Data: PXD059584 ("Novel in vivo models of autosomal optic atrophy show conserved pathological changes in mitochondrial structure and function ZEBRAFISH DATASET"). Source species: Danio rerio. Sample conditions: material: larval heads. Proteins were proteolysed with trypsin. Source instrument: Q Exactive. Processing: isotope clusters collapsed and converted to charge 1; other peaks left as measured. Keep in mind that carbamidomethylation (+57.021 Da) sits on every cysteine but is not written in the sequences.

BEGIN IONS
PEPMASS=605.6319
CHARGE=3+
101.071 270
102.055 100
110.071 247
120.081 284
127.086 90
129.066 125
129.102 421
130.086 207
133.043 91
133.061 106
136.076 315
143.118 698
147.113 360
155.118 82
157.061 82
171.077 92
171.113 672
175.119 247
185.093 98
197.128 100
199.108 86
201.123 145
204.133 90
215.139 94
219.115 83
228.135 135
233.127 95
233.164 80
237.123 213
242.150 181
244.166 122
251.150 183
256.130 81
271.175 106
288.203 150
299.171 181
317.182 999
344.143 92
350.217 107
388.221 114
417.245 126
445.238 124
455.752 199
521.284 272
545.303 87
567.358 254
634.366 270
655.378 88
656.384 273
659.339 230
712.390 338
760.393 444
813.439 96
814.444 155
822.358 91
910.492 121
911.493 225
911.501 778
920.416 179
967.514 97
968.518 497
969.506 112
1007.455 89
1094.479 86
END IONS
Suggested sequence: LHVGNISSSCTNQELR (0.99)
Formula: C73H123N25O27S; Theoretical neutral mass: 1813.8741 Da; Error: -0.1 ppm; Explained intensity: 25%; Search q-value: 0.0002; From protein: RNA-binding protein 4.1 (rbm4.1, Q6IQ97); Observed mass: 1813.874 Da
Assigned peaks: y1 175.119 | y2 288.203 | y3 417.245 | y4 545.303 | y5 659.339 | y6 760.393 | y7 920.416 | y8 1007.455 | y9 1094.479 | b2 251.150 | b3 350.217 | b5 521.284 | b6 634.366 | y2-NH3 271.175 | imm(Q) 101.071 | imm(E) 102.055 | imm(H) 110.071 | imm(C(cam)) 133.043